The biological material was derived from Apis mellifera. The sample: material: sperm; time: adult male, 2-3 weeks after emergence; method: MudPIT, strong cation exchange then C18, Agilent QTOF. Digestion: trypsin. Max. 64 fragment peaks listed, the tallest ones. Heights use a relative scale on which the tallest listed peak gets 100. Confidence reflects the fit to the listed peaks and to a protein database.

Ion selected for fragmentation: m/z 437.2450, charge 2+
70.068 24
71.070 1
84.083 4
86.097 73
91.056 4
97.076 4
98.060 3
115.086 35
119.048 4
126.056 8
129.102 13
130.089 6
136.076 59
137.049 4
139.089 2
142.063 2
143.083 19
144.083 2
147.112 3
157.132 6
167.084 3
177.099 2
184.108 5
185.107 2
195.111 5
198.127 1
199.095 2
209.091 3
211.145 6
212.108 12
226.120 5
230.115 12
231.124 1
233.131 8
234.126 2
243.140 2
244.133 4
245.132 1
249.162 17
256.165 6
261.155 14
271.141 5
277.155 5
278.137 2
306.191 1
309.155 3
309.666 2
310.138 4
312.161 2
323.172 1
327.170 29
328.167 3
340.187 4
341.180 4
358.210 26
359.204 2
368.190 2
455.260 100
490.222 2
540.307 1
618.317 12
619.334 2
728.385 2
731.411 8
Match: AALYPPNK [99%]
Modifications: none
Monoisotopic mass: 872.4756 Da
Mass error: -0.2 ppm
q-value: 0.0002
Termini: one end was not made by the enzyme
Order not shown by the fragments: none
Assignments:
- 84.083: Imm-K-NH3
- 86.097: Imm-L/I
- 115.086: a2
- 129.102: y1-H2O
- 130.089: y1-NH3
- 136.076: Imm-Y
- 143.083: b2
- 144.083: b2 13C
- 147.112: y1
- 195.111: PP internal
- 243.140: y2-H2O
- 244.133: y2-NH3
- 245.132: y2-NH3 13C
- 249.162: LY-CO internal
- 256.165: b3
- 261.155: y2
- 277.155: LY internal
- 309.155: PPN internal
- 309.666: y5²⁺
- 341.180: y3-NH3
- 358.210: y3
- 455.260: y4
- 618.317: y5
- 731.411: y6